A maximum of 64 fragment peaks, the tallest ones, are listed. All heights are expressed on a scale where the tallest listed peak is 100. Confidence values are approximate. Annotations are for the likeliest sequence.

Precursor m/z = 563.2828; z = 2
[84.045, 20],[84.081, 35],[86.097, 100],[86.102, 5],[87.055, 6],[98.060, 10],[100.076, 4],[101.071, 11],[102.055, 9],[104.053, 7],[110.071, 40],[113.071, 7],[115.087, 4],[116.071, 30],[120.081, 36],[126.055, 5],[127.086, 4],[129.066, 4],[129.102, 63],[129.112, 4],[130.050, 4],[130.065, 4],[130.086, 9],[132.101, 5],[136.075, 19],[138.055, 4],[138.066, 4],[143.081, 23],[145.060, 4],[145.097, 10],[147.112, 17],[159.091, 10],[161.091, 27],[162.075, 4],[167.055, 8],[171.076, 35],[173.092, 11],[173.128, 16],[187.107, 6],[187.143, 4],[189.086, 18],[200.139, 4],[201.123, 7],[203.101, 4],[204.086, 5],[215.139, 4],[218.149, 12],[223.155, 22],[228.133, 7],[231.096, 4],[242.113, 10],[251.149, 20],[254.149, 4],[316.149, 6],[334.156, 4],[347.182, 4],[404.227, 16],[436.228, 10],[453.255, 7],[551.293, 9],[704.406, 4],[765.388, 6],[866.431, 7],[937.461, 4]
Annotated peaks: 147.112 y1; 218.149 y2; 404.227 y3; 551.293 y4; 765.388 y6; 866.431 y7; 937.461 y8; 189.086 b2; 129.102 y1-H2O; 130.086 y1-NH3; 200.139 y2-H2O; 201.123 y2-NH3; 171.076 b2-H2O; 242.113 b3-H2O; 161.091 a2; 316.149 internal TDV; 84.081 immonium K-NH3; 120.081 immonium F; 159.091 immonium W
Interpretation: STATDVFWAK - near certain, 99%
Modifications: none; Elemental formula: C52H76N12O16; Calculated monoisotopic mass: 1124.5502 Da; Mass error: +0.7 ppm; Explained intensity: 40%; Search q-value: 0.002; Source protein: Prothrombin (F2, P00734); Residues: 77-86; Species: Homo sapiens; Order taken from the database: S1-T2, D5-V6

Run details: The biological source of the sample is Homo sapiens. Conditions of this sample: material: kidney tumour tissue; clinical group: renal cell carcinoma; extract: HLA class I immunopeptides (W6/32 immunoprecipitation); fraction: 5. There was no protease digestion in this experiment. Acquisition was done on Q Exactive HF.